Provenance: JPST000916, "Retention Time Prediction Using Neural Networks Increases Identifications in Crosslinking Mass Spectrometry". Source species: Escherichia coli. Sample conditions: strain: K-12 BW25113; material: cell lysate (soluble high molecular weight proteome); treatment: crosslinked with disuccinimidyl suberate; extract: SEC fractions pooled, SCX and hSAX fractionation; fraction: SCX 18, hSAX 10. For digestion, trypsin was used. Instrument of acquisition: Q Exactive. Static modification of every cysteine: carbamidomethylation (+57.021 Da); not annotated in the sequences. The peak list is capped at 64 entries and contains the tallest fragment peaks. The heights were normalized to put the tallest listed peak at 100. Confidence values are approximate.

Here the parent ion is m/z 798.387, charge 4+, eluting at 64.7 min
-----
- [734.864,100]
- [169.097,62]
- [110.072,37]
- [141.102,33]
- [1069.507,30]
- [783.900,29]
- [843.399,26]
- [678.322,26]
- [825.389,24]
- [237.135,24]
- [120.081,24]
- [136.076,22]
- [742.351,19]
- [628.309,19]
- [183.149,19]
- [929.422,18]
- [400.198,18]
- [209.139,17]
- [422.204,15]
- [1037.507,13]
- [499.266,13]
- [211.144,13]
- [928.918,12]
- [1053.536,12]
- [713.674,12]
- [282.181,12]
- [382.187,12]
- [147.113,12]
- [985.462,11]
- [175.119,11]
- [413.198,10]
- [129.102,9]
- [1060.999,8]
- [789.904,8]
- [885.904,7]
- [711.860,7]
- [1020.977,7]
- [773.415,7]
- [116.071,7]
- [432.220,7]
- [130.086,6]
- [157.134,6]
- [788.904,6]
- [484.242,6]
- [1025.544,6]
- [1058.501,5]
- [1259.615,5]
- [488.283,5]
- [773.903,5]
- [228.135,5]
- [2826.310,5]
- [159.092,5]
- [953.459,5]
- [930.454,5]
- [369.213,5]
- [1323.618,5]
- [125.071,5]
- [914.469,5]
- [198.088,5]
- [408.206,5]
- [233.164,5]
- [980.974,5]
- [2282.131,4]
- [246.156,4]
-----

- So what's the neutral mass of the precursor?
  That works out to 3189.519 Da: (m/z − 1.00728) × 4.

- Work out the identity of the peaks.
  110.07 [Imm-H], 120.08 [Imm-F], 129.10 [y1-H2O], 130.09 [y1-NH3], 136.08 [Imm-Y], 141.10 [PA-CO internal], 147.11 [y1], 169.10 [PA internal], 183.15 [PL-CO internal], 209.14 [a2], 211.14 [PL internal], 228.14 [NL internal], 237.14 [b2], 282.18 [LPA internal], 369.21 [PAIS internal], 382.19 [b3-H2O], 400.20 [b3], 413.20 [b7-H2O^2], 422.20 [b7^2], 484.24 [PAISD internal], 488.28 [y4], 499.27 [b4], 628.31 [b5], 742.35 [b6], 825.39 [b7-H2O], 843.40 [b7], 928.92 [y16^2], 929.42 [y16^2 13C], 953.46 [y17-CH4SO^2], 985.46 [y17^2], 1020.98 [y18^2], 1025.54 [a9], 1037.51 [y19-CH4SO^2], 1053.54 [b9], 1058.50 [y8], 1061.00 [y19-NH3^2], 1069.51 [y19^2], 1259.62 [y11-CH4SO], 1323.62 [y11]

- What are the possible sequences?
  - HVYVENTPLPAISDMSIGHAM[Oxidation]EFFNNLK, 99%

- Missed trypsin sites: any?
  Zero.

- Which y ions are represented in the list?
  y1, y4, y8, y11, y16, y17, y18 and y19.

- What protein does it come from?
  UvrABC system protein A (uvrA, Q8X5U9), residues 420 to 447.